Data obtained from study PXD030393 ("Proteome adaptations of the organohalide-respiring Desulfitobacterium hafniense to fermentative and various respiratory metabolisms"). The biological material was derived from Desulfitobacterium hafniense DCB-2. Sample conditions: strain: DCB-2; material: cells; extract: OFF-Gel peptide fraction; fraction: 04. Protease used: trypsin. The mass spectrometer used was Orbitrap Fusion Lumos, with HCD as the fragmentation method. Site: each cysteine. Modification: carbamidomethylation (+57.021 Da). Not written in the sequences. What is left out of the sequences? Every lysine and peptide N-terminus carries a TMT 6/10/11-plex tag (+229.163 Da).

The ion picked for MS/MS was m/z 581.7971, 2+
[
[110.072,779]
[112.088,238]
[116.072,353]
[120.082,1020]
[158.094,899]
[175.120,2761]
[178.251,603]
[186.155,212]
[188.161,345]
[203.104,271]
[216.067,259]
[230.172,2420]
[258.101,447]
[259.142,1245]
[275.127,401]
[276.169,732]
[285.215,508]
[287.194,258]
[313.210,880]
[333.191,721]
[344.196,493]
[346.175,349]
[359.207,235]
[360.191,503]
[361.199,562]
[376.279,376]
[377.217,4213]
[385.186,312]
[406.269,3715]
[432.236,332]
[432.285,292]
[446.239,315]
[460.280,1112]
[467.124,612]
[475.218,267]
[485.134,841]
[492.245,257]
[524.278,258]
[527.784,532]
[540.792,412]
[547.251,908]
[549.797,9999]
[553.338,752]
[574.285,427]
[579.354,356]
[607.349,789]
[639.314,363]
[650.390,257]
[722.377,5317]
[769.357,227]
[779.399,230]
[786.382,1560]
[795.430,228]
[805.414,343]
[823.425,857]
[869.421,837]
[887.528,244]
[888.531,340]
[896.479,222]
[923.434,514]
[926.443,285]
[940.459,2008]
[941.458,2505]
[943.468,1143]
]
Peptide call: M[+15.9949]FFDTTR
Reliability: secure
Modifications: oxidation on M1
Theoretical neutral mass: 1161.5691 Da
Error: +9.0 ppm
Bond coverage: 5 of 6
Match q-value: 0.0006
Organism: Desulfitobacterium hafniense
Measured neutral mass: 1161.580 Da
Peak assignments: {"R-NH3 immonium": 112.088, "F immonium": 120.082, "y1-NH3": 158.094, "y1": 175.120, "cleaved tag": 230.172, "y2-NH3": 259.142, "y2": 276.169, "y3-H2O": 359.207, "y3-NH3": 360.191, "y3": 377.217, "y6-NH3 2+": 385.186, "b2-CH4SO": 460.280, "y4-NH3": 475.218, "y4": 492.245, "b2": 524.278, "prec-CH4SO 2+": 549.797, "b3-CH4SO": 607.349, "y5": 639.314, "b4-CH4SO": 722.377, "y6-NH3": 769.357, "b4": 786.382, "b5-CH4SO": 823.425, "b5-H2O": 869.421}